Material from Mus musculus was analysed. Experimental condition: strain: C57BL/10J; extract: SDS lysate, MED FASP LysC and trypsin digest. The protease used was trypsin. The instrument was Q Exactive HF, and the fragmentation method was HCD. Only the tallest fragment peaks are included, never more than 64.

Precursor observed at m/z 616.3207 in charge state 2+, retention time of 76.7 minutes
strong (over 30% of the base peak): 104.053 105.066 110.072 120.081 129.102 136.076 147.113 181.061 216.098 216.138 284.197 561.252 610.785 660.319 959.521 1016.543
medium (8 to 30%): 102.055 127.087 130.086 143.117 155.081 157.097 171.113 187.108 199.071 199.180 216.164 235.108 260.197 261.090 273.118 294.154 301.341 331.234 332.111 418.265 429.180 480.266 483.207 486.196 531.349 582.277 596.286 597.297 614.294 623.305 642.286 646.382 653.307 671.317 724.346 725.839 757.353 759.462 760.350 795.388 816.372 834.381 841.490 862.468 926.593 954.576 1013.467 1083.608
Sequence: SQGPCLDISALK
Match confidence: 99%
Mods: none; Backbone bonds with an ion: 10 of 11; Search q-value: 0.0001; Order not shown by the fragments: S1-Q2
Fragment assignments: 129.102 -> y1-H2O; 130.086 -> y1-NH3; 147.113 -> y1; 199.071 -> b2-NH3; 216.098 -> b2; 260.197 -> y2; 273.118 -> b3; 331.234 -> y3; 418.265 -> y4; 429.180 -> internal PCLD; 480.266 -> y9^2; 531.349 -> y5; 646.382 -> y6; 759.462 -> y7; 862.468 -> y8; 959.521 -> y9; 1016.543 -> y10
Another precursor seems to contribute: VGHGEPSDRADVVMSMATDDFVK, charge 4, m/z 616.54; its peaks: 157.097 -> b2; 294.154 -> b3; 623.305 -> y5; 724.346 -> y6; 795.388 -> y7